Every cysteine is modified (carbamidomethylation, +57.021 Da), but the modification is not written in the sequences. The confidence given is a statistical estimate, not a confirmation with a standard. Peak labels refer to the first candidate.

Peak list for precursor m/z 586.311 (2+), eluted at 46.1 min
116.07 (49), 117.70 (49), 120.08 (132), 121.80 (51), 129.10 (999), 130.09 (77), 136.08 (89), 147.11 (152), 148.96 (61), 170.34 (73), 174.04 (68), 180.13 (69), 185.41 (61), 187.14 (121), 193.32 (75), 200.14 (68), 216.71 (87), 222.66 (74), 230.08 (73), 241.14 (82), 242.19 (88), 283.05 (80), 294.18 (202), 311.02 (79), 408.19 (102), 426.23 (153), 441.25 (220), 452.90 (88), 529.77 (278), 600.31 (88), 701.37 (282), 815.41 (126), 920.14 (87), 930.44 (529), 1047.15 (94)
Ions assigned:
| m/z | ion |
|---|---|
| 147.11 | y1 |
| 294.18 | y2 |
| 441.25 | y3 |
| 701.37 | y5 |
| 815.41 | y6 |
| 930.44 | y7 |
| 529.77 | y8^2 |
| 242.19 | b2 |
| 129.10 | y1-18 |
| 130.09 | y1-17 |
| 230.08 | int. DN |
| 408.19 | int. PYF |
| 120.08 | imm F |
| 136.08 | imm Y |
Call: IKDNPYFFK
How sure: 0.99
Modifications: none; Formula: C58H82N12O14; Theoretical neutral mass: 1170.6073 Da; Explained intensity: 67%; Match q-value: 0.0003; From protein: nucleoside-diphosphate kinase (PBANKA_0104400, A0A509AAB1); Neutral mass: 1170.607 Da

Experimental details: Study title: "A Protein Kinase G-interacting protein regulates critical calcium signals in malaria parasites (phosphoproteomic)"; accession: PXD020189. Derived from Plasmodium berghei ANKA. Sample details: strain: ANKA. Digestion protease: trypsin. Instrument for these spectra: Orbitrap Fusion Lumos.